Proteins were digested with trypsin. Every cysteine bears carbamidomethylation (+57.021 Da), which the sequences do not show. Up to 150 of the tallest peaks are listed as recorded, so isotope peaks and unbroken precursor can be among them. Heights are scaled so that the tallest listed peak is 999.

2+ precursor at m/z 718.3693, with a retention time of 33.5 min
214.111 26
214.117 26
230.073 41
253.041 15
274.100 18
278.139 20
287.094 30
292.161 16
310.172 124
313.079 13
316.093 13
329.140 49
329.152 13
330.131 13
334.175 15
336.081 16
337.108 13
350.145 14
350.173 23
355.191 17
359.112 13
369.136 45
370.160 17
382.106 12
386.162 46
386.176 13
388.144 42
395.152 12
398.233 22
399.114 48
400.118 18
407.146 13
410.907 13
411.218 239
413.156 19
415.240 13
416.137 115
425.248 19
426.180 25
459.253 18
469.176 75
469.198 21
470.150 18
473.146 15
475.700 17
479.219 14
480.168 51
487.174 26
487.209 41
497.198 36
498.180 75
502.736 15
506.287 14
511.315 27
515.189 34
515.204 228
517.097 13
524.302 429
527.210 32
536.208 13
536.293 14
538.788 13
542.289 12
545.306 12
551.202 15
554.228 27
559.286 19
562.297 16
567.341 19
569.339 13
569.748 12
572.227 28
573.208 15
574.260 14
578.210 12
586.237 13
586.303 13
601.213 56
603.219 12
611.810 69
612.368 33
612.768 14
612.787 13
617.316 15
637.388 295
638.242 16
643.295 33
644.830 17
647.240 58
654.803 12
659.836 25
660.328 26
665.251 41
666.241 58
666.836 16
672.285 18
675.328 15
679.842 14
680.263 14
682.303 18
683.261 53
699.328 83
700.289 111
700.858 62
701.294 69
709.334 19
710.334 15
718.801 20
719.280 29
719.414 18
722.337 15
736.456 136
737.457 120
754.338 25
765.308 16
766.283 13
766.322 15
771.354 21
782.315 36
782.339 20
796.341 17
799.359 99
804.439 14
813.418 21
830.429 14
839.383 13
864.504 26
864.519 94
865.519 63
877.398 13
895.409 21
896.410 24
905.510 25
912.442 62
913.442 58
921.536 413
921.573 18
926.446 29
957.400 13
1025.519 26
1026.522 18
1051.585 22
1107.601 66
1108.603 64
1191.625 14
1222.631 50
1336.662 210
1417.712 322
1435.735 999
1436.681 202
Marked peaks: y2 = 310.172, y3 = 411.218, y4 = 524.302, y5 = 637.388, y6 = 736.456, y7 = 864.519, y8 = 921.536, y10 = 1107.601, y11 = 1222.631, y11²⁺ = 611.810, y12 = 1336.662, b2 = 214.117, b3 = 329.140, b4 = 386.162, b5 = 515.204, b6 = 572.227, b7 = 700.289, b8 = 799.359, b9 = 912.442, b10 = 1025.519, y2-H2O = 292.161, y4-H2O = 506.287, y10-H2O²⁺ = 545.306, y12-H2O²⁺ = 659.836, y12-NH3²⁺ = 660.328, b4-NH3 = 369.136, b5-H2O = 497.198, b5-NH3 = 498.180, b6-H2O = 554.228, b7-NH3 = 683.261, b8-NH3 = 782.339, b9-NH3 = 895.409, a5 = 487.209, a8 = 771.354, precursor = 1435.735, internal NDGE = 416.137, b7 isotope = 701.294, y6 isotope = 737.457, y7 isotope = 865.519, b9-NH3 isotope = 896.410, b9 isotope = 913.442, b10 isotope = 1026.522, y10 isotope = 1108.603
Best match: VNDGEGQVILTYK (highly likely); VNDGEGQVLLTYK (less likely)
Mods: none
Chemical formula: C63H102N16O22
Share of listed intensity explained: 63%
Bonds covered: 11 of 12
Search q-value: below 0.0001
Observed mass: 1434.724 Da
Stretches of unproven order: Y12-K13